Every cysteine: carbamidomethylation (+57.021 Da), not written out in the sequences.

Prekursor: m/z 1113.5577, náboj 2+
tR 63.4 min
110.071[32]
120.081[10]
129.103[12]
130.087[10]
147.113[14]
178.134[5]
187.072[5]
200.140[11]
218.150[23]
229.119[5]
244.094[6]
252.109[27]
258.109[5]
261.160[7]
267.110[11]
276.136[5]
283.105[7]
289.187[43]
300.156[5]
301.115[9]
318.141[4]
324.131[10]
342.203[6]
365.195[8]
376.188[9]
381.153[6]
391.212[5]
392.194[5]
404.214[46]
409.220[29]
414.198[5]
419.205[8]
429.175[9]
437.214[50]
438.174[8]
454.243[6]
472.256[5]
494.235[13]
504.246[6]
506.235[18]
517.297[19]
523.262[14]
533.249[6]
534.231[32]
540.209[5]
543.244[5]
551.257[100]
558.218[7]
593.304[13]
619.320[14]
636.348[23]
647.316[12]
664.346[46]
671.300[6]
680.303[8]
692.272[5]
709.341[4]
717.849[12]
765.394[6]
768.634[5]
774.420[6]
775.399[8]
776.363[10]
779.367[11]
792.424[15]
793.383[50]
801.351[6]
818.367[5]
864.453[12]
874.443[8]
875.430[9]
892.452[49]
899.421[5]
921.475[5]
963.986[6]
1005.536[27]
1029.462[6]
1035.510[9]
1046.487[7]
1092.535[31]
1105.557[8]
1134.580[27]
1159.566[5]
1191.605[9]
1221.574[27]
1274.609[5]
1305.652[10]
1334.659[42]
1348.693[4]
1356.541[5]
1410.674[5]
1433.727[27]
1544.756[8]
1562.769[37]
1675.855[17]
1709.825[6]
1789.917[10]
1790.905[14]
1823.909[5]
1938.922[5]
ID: LGEHNIEVLEGNEQFIN[+0.9840]AAK (very strong)
PTMs: deamidation on N17
Elemental formula: C97H152N26O34
Theoretical neutral mass: 2225.0964 Da
Bonds covered: 16 of 19
Stretches of unproven order: L1-E3, Q14-F15
Ion assignments: 110.071: imm(H) | 120.081: imm(F) | 129.103: y1-H2O | 130.087: y1-NH3 | 147.113: y1 | 187.072: int(GE) | 200.140: y2-H2O | 218.150: y2 | 229.119: int(EV) | 244.094: int(NE) | 252.109: int(HN) | 258.109: int(EQ) | 261.160: int(FI) | 267.110: int(EH) | 276.136: int(QF) | 283.105: int(EGN-H2O) | 289.187: y3 | 300.156: b3 | 301.115: int(EGN) | 324.131: int(GEH) | 342.203: int(IEV) | 365.195: int(HNI) | 376.188: int(FIN[+0.9840]) | 381.153: int(EHN) | 404.214: y4 | 409.220: a4 | 414.198: int(LEGN) | 419.205: b4-H2O | 429.175: int(GNEQ) | 437.214: b4 | 438.174: int(GEHN) | 494.235: int(EHNI) | 504.246: int(QFIN[+0.9840]) | 517.297: y5 | 523.262: a5 | 533.249: b5-H2O | 534.231: b5-NH3 | 551.257: b5 | 636.348: a6 | 647.316: b6-NH3 | 664.346: b6 | 709.341: b13-NH3^2+ | 717.849: b13^2+ | 765.394: a7 | 775.399: y7-NH3 | 776.363: b7-NH3 | 792.424: y7 | 793.383: b7 | 864.453: a8 | 874.443: b8-H2O | 875.430: b8-NH3 | 892.452: b8 | 921.475: y8 | 963.986: y17^2+ | 1005.536: b9 | 1035.510: y9 | 1092.535: y10 | 1134.580: b10 | 1191.605: b11 | 1221.574: y11 | 1305.652: b12 | 1334.659: y12 | 1433.727: y13 | 1675.855: y15 | 1709.825: b15

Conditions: organism=Homo sapiens. Experimental condition: clinical group: histologically normal; time: adult; material: pancreas; extract: basic reversed-phase peptide fractionation; method: basic reversed-phase fractionation, LTQ Orbitrap Elite; fraction: 03. Proteins were proteolysed with trypsin. The spectra were recorded with HCD fragmentation.